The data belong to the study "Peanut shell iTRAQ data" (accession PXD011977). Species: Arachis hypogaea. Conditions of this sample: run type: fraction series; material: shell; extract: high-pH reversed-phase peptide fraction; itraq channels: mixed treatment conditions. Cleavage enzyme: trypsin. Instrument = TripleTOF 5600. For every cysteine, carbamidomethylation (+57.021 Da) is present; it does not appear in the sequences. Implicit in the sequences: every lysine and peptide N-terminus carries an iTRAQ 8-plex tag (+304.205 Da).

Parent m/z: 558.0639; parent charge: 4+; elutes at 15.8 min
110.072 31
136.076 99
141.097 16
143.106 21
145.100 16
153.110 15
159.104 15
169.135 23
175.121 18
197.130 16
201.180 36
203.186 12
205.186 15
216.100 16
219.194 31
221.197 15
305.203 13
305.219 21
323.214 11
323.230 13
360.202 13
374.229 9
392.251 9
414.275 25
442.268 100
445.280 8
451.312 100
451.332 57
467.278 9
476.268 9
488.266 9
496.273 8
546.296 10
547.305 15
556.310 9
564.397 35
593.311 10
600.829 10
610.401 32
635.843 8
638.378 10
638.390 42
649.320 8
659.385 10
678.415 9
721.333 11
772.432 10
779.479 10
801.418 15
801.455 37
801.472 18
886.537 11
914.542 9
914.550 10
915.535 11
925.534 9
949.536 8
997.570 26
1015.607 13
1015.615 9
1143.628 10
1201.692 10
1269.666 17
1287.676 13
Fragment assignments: imm(H) 110.072, imm(Y) 136.076, a1 414.275, b1 442.268, y1 451.312, y2 564.397, b8²⁺ 600.829, a3 610.401, b9-NH3²⁺ 635.843, b3 638.390, y4 779.479, b4 801.455, a5 886.537, b5 914.542, y5-NH3 925.534, b6-H2O 997.570, b6 1015.607, b7 1143.628, b9-H2O 1269.666, b9 1287.676
Call: HPVYITQGSYTNIK
Probability: 0.99
Other candidates: n/a
PTMs: only the fixed ones
Monoisotopic mass: 2228.2415 Da
Mass error: -6.7 ppm
Matched intensity: 50%
Bonds covered: 11 of 13
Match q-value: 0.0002
Protein: 2-C-methyl-D-erythritol 4-phosphate cytidylyltransferase, chloroplastic (Ahy_B01g056256, A0A445AYE6)
Residues: 312-325
Species: Arachis hypogaea
Order not fixed by the main ion series: P2-V3, T11-N12